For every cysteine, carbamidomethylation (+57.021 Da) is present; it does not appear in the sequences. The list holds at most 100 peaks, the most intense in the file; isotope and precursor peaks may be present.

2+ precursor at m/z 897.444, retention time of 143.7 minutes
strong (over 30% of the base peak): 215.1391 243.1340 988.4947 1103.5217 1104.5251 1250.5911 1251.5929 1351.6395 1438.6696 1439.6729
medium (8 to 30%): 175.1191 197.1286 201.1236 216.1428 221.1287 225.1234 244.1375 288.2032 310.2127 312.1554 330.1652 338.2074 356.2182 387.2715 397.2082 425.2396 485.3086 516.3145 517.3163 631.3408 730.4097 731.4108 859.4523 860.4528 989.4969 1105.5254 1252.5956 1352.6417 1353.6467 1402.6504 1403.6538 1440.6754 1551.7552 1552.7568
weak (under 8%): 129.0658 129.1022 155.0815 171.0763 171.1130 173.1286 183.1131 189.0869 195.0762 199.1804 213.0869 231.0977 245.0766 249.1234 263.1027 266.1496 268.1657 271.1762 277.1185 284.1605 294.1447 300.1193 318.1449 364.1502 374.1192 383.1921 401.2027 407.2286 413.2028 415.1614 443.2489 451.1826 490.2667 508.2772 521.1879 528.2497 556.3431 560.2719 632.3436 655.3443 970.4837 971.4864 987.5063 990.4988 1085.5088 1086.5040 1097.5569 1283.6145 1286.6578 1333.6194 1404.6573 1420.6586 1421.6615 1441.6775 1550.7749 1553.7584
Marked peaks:
- 171.0763: int(ST-H2O)
- 173.1286: int(IS-CO)
- 175.1191: y1
- 183.1131: int(IS-H2O)
- 189.0869: int(ST)
- 201.1236: int(IS)
- 215.1391: a2
- 216.1428: a2 13C
- 221.1287: int(TF-CO)
- 225.1234: b2-H2O
- 243.1340: b2
- 244.1375: b2 13C
- 245.0766: int(DE)
- 249.1234: int(TF)
- 263.1027: int(FD)
- 271.1762: y2-NH3
- 288.2032: y2
- 338.2074: b3-H2O
- 356.2182: b3
- 364.1502: int(TFD)
- 374.1192: int(DEE)
- 387.2715: y3
- 425.2396: b4-H2O
- 443.2489: b4
- 451.1826: int(STFD)
- 516.3145: y4
- 517.3163: y4 13C
- 521.1879: int(FDEE)
- 631.3408: y5
- 632.3436: y5 13C
- 730.4097: y6
- 731.4108: y6 13C
- 859.4523: y7
- 860.4528: y7 13C
- 970.4837: y8-H2O
- 971.4864: y8-H2O 13C
- 988.4947: y8
- 989.4969: y8 13C
- 990.4988: y8 13C2
- 1085.5088: y9-H2O
- 1086.5040: y9-H2O 13C
- 1103.5217: y9
- 1104.5251: y9 13C
- 1105.5254: y9 13C2
- 1250.5911: y10
- 1251.5929: y10 13C
- 1252.5956: y10 13C2
- 1333.6194: y11-H2O
- 1351.6395: y11
- 1352.6417: y11 13C
- 1353.6467: y11 13C2
- 1420.6586: y12-H2O
- 1421.6615: y12-H2O 13C
- 1438.6696: y12
- 1439.6729: y12 13C
- 1440.6754: y12 13C2
- 1441.6775: y12 13C3
- 1551.7552: y13
- 1552.7568: y13 13C
- 1553.7584: y13 13C2
Proposed peptides: {"ELISTFDEEVDEVLR": "99%"}
Modified residues: none; Calculated monoisotopic mass: 1792.8731 Da; Matched intensity: 82%; Precursor neutral mass: 1792.873 Da

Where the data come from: Origin (species): Dicentrarchus labrax. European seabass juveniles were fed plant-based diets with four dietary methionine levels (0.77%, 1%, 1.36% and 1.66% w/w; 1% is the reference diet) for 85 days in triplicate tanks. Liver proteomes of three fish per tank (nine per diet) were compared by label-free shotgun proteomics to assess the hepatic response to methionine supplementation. The sample: material: liver; time: 85 days of feeding. Enzyme used for proteolysis: trypsin. The experiment used Q Exactive as its mass spectrometer.